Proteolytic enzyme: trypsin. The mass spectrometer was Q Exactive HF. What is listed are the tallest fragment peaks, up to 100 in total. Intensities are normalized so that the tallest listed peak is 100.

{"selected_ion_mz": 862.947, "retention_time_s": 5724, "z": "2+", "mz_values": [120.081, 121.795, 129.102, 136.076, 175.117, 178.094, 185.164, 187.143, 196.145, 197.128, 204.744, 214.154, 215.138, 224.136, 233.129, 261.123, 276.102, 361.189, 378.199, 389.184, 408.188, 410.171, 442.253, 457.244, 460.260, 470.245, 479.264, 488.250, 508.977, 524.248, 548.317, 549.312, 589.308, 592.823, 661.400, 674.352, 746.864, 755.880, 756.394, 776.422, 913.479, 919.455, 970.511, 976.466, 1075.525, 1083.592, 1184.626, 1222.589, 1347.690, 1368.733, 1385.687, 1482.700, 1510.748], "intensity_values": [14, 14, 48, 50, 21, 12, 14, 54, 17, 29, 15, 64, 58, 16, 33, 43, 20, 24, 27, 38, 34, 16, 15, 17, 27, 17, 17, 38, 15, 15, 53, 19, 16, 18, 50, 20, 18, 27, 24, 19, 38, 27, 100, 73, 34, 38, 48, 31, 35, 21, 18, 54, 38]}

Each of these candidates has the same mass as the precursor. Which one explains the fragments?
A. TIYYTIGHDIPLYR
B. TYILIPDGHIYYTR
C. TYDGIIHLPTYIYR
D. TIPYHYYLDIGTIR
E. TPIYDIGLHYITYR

A, that is, TIYYTIGHDIPLYR. Matching b and y ions: 17 for A, 4 for B, 3 for C, 4 for D and 1 for E.

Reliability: 90%
Annotation: {"136.076": "immonium Y", "175.117": "y1", "187.143": "a2", "197.128": "b2-H2O", "215.138": "b2", "378.199": "b3", "457.244": "y7++", "548.317": "y4", "589.308": "b10++", "592.823": "y10++", "661.400": "y5", "674.352": "y11++", "746.864": "y12-H2O++", "755.880": "y12++", "776.422": "y6", "913.479": "y7", "970.511": "y8", "1083.592": "y9", "1184.626": "y10", "1347.690": "y11", "1510.748": "y12"}